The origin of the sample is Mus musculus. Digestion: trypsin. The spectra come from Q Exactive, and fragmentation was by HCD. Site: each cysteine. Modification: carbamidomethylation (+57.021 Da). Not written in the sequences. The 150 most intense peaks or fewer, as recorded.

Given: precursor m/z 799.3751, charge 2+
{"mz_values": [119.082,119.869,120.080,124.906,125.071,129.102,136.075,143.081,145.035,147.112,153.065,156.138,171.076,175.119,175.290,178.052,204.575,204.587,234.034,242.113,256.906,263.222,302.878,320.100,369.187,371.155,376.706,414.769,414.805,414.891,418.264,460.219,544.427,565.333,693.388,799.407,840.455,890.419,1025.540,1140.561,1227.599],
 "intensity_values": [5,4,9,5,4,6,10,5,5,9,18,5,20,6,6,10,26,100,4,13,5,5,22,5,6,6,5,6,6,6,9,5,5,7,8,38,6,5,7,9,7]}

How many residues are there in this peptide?
Length: 15 residues.

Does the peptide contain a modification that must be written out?
Yes, this peptide carries acetylation on the N-terminus.

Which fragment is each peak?
120.08 = imm F, 129.10 = y1-H2O, 143.08 = a2, 147.11 = y1, 153.07 = b2-H2O, 171.08 = b2, 242.11 = b3, 371.16 = b4, 418.26 = y4, 565.33 = y5, 693.39 = y6, 840.46 = y7, 1025.54 = y9, 1140.56 = y10, 1227.60 = y11

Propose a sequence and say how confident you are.
1. (+42.01)-AGAESDGQFQFTGIK: 0.99

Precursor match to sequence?
We calculate m/z 799.3783, so the error is -4.0 ppm.

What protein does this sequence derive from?
ATP synthase F(0) complex subunit k, mitochondrial (Atp5mk, Q78IK2), residues 2 to 16.

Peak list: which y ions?
y1, y4, y5, y6, y7, y9, y10 and y11.

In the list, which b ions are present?
b2, b3 and b4.